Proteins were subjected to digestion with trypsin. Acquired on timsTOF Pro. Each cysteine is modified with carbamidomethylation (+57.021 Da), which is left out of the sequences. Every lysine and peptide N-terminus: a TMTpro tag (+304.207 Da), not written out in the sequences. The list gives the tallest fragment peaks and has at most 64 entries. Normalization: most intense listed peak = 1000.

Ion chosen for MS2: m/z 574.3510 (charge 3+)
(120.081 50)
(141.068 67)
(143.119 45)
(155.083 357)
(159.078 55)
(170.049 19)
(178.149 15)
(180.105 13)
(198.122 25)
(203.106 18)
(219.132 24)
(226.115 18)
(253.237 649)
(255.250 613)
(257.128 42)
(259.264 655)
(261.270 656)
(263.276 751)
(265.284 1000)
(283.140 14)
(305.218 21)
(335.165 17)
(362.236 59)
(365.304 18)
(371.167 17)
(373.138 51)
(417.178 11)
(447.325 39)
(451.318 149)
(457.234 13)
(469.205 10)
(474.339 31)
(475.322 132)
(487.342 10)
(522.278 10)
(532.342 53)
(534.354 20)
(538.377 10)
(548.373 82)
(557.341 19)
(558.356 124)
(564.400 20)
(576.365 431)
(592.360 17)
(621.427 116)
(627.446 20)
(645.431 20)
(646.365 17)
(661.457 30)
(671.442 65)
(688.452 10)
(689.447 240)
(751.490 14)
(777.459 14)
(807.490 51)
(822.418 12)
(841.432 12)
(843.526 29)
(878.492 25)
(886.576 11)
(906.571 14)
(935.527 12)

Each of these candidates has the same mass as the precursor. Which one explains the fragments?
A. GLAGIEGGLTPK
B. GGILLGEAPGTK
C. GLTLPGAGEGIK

C fits best. The b and y ions that match come to 4 for A, 4 for B and 9 for C.

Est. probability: 0.99
Fragment annotation: 451.318 y1, 564.400 y2, 621.427 y3, 807.490 y5, 362.236 b1, 475.322 b2, 576.365 b3, 689.447 b4, 843.526 b6, 558.356 b3-H2O, 671.442 b4-H2O, 447.325 a2, 548.373 a3, 661.457 a4, 283.140 int PGAG, 469.205 int PGAGEG